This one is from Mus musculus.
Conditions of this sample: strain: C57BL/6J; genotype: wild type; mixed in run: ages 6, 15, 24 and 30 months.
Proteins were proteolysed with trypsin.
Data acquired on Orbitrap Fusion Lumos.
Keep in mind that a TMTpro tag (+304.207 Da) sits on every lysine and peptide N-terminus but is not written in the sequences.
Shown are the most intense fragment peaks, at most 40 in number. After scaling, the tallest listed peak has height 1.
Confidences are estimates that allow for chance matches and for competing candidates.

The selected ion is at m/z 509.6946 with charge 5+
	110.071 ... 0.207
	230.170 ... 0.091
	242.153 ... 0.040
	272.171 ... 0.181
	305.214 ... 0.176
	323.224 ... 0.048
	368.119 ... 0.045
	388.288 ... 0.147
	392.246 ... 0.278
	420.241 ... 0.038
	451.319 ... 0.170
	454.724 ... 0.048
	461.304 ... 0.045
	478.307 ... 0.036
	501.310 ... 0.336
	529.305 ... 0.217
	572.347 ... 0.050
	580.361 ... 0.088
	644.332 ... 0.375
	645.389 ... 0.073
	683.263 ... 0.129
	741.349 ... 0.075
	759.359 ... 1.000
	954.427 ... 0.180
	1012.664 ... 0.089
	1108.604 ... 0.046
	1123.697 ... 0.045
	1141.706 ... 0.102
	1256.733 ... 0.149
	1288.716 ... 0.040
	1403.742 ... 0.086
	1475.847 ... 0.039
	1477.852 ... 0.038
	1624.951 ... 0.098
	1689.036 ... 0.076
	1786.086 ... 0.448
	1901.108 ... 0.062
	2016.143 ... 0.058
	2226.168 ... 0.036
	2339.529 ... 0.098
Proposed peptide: SHDDPKDEKEK
Match probability: 0.99
Next best: none in contention
Calculated mass: 2543.4338 Da
Precursor mass error: +1.1 ppm
Intensity explained: 75%
Bonds covered: 10 of 10
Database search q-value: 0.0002
Protein match: tRNA (guanine-N(7)-)-methyltransferase (Mettl1, Q9Z120)
Protein positions: 56-66
Organism: Mus musculus
Observed mass: 2543.437 Da
Residues whose order the peaks leave open: none
Fragment annotation:
	110.071 ... 0.207 "imm(H)"
	230.170 ... 0.091 "n/a"
	242.153 ... 0.040 "n/a"
	272.171 ... 0.181 "n/a"
	305.214 ... 0.176 "intact tag"
	323.224 ... 0.048 "n/a"
	368.119 ... 0.045 "HDD internal"
	388.288 ... 0.147 "n/a"
	392.246 ... 0.278 "b1"
	420.241 ... 0.038 "n/a"
	451.319 ... 0.170 "y1"
	454.724 ... 0.048 "n/a"
	461.304 ... 0.045 "n/a"
	478.307 ... 0.036 "n/a"
	501.310 ... 0.336 "a2"
	529.305 ... 0.217 "b2"
	572.347 ... 0.050 "n/a"
	580.361 ... 0.088 "y2"
	644.332 ... 0.375 "b3"
	645.389 ... 0.073 "DPK internal"
	683.263 ... 0.129 "n/a"
	741.349 ... 0.075 "b4-H2O"
	759.359 ... 1.000 "b4"
	954.427 ... 0.180 "n/a"
	1012.664 ... 0.089 "y3"
	1108.604 ... 0.046 "n/a"
	1123.697 ... 0.045 "y4-H2O"
	1141.706 ... 0.102 "y4"
	1256.733 ... 0.149 "y5"
	1288.716 ... 0.040 "b6"
	1403.742 ... 0.086 "b7"
	1475.847 ... 0.039 "n/a"
	1477.852 ... 0.038 "n/a"
	1624.951 ... 0.098 "n/a"
	1689.036 ... 0.076 "y6"
	1786.086 ... 0.448 "y7"
	1901.108 ... 0.062 "y8"
	2016.143 ... 0.058 "y9"
	2226.168 ... 0.036 "n/a"
	2339.529 ... 0.098 "n/a"